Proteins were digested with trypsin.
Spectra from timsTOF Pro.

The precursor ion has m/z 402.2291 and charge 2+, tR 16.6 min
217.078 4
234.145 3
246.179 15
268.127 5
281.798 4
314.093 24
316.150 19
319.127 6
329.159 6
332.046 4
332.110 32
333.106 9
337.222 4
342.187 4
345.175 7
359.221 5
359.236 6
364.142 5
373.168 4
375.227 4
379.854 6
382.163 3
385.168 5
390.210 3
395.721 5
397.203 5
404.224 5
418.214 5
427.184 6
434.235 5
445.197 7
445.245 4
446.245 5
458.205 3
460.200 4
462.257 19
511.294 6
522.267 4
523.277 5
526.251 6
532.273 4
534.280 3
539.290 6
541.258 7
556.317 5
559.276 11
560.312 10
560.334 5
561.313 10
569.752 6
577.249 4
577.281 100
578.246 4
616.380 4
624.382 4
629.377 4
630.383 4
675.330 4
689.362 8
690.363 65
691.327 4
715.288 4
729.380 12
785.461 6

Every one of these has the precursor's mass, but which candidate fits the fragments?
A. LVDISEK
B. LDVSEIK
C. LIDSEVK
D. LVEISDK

C

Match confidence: near certain, 98%
Assigned peaks: 246.179 = y_2 +VK | 375.227 = y_3 +E | 462.257 = y_4 +S | 577.281 = y_5 +D | 690.363 = y_6 +I | 559.276 = y_5-H2O | 316.150 = internal IDS | 332.110 = internal DSE